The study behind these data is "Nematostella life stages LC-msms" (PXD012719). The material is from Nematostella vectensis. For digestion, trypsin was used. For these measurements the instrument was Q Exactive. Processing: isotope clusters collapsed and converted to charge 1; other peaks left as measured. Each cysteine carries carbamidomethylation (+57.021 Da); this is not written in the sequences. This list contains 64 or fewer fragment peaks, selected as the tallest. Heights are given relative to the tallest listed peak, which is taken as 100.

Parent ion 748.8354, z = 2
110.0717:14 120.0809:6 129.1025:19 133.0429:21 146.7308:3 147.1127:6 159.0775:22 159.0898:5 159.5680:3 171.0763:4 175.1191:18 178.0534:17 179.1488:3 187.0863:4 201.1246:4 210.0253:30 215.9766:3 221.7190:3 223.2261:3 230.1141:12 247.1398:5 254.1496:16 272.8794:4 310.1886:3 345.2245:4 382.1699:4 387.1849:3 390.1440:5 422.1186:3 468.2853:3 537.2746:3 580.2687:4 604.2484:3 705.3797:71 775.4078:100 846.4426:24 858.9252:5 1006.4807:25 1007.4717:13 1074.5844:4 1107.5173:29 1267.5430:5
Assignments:
175.1191  y1 +R
345.2245  y3 +GL
775.4078  y7
846.4426  y8 +A
1006.4807  y9 +C
1107.5173  y10 +T
1267.5430  y11 +C
159.0775  b2 +TG
230.1141  b3 +A
390.1440  b4 +C
422.1186  int CTC
120.0809  immonium F
133.0429  immonium C(cam)
Best candidate: TGACTCAPGFEGLR
Certainty: 0.99
Other candidates: none in contention
Modified residues: only the fixed ones
Elemental formula: C61H97N19O21S2
Calculated monoisotopic mass: 1495.6548 Da
Error: +1.0 ppm
Explained intensity: 51%
Bonds covered: 8 of 13
Protein match: Multiple epidermal growth factor-like domains protein 6 (NEMVEDRAFT_v1g188423, A7SD81)
Order taken from the database: T1-G2, P8-E11, G12-L13